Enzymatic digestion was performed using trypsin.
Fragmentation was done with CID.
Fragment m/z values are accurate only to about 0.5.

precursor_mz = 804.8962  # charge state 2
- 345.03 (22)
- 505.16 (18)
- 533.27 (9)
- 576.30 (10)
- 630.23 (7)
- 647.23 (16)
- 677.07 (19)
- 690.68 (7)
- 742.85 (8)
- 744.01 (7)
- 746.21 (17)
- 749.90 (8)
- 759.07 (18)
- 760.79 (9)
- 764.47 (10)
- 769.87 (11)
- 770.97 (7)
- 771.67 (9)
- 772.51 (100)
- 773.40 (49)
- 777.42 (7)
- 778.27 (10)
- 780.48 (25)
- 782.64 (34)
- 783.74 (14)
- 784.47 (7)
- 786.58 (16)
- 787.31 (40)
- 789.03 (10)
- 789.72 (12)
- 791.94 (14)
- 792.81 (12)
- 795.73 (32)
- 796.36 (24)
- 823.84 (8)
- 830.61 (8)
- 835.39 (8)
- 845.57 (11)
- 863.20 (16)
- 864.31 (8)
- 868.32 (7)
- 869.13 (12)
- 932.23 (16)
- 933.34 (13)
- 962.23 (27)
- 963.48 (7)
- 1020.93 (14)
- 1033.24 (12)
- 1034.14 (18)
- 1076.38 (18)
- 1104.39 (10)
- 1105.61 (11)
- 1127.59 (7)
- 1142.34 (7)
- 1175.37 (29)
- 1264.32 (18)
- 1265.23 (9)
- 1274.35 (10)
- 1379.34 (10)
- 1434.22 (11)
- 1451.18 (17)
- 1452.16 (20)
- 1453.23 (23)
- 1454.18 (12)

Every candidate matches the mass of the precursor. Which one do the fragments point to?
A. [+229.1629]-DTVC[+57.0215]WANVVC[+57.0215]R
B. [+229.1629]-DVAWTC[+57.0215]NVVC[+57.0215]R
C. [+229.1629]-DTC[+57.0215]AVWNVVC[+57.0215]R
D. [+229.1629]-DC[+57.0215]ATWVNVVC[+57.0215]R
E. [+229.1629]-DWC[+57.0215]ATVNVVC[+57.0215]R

D, peptide [+229.1629]-DC[+57.0215]ATWVNVVC[+57.0215]R. b and y ions matched: 9 for A, 9 for B, 11 for C, 17 for D and 11 for E.

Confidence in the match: almost certain, 99%
Interpreted peaks:
b1+: 345.03
b2+: 505.16
y4+: 533.27
b3+: 576.30
y5-NH3+: 630.23
y5+: 647.23
b4+: 677.07
y6+: 746.21
p-H2O++: 795.73
a5+: 835.39
b5+: 863.20
b5+ iso1: 864.31
y7+: 932.23
b6+: 962.23
y8+: 1033.24
b7+: 1076.38
y9+: 1104.39
b8+: 1175.37
y10+: 1264.32
y10+ iso1: 1265.23
b9+: 1274.35